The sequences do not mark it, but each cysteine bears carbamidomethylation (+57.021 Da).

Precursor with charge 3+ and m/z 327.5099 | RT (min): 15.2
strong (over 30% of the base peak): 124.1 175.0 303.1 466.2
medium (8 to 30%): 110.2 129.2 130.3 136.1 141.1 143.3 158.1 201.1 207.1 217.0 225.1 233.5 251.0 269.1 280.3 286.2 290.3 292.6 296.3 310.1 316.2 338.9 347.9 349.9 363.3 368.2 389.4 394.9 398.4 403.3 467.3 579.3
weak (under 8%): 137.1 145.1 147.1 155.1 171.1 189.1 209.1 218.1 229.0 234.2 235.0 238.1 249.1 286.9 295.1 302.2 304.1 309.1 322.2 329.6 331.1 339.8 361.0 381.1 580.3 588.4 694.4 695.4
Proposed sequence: NATDLYKR
Assignment confidence: 0.99
Modified residues: none | Chemical formula: C42H69N13O14 | Calculated mass: 979.5087 Da | Precursor error: -0.8 ppm | Matched intensity: 47% | Backbone bonds with an ion: 6 of 7 | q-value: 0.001 | Order not shown by the fragments: N1-A2
Ion assignments: 136.1 imm(Y), 158.1 a2 or y1-17, 175.0 y1, 269.1 b3-18, 286.2 y2-17, 290.3 y4^2, 303.1 y2, 347.9 y5^2, 394.9 b7-18^2, 398.4 y6^2, 466.2 y3, 467.3 y3 13C, 579.3 y4, 580.3 y4 13C, 694.4 y5

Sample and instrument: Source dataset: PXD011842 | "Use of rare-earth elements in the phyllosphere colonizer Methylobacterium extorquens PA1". Taxon: Methylorubrum extorquens PA1. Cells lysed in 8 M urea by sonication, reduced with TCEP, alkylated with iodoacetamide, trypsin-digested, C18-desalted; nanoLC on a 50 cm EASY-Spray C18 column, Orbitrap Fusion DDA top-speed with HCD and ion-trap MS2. Recorded for this sample: strain: PA1; material: bacterial cells. Proteins were subjected to digestion with trypsin. The peptide ions were fragmented by HCD; the mass spectrometer was Orbitrap Fusion. The fragment scans are low resolution (about ±0.5 m/z).